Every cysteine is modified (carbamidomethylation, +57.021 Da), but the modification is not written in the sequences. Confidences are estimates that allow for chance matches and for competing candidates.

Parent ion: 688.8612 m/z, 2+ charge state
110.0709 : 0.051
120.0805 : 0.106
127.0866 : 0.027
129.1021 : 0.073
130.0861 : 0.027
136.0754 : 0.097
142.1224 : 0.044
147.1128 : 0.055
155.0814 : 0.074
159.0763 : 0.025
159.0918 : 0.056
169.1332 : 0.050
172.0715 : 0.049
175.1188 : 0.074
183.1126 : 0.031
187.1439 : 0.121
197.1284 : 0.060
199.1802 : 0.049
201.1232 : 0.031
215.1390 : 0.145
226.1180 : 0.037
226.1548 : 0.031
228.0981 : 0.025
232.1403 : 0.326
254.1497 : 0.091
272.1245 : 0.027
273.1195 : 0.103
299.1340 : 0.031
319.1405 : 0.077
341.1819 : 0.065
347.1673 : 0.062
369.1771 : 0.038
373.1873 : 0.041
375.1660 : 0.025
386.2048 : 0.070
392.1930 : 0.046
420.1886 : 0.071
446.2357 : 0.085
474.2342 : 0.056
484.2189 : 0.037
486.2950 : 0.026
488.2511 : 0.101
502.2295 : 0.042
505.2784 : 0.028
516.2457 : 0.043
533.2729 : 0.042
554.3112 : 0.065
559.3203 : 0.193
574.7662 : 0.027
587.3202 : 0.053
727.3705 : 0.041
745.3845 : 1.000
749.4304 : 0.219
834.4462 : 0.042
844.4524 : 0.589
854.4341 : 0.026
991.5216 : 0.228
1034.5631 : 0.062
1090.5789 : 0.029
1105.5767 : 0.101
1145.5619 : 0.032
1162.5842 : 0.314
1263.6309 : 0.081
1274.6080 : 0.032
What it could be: {"LTGNFVGEIVDGR": "99%"}
Modified residues: none; Theoretical neutral mass: 1375.7096 Da; Mass error: -1.3 ppm; Share of listed intensity explained: 68%; Bonds covered: 10 of 12; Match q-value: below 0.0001; Measured neutral mass: 1375.708 Da; Residues whose order the peaks leave open: G3-N4, G7-E8
Fragment annotation: 175.1188 y1, 232.1403 y2, 347.1673 y3, 446.2357 y4, 559.3203 y5, 745.3845 y7, 844.4524 y8, 991.5216 y9, 1162.5842 y11, 1263.6309 y12, 215.1390 b2, 386.2048 b4, 533.2729 b5, 727.3705 y7-H2O, 197.1284 b2-H2O, 254.1497 b3-H2O, 369.1771 b4-NH3, 516.2457 b5-NH3, 187.1439 a2, 505.2784 a5, 159.0763 internal TG, 172.0715 internal GN, 272.1245 internal VDG, 273.1195 internal TGN, 319.1405 internal GNF, 420.1886 internal TGNF, 120.0805 immonium F

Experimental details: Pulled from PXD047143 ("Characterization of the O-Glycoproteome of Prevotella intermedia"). Sampled organism(s): Prevotella intermedia ATCC 25611 = DSM 20706. Sample details: strain: ATCC 25611. The proteins underwent trypsin digestion. These spectra were measured on Orbitrap Fusion Lumos.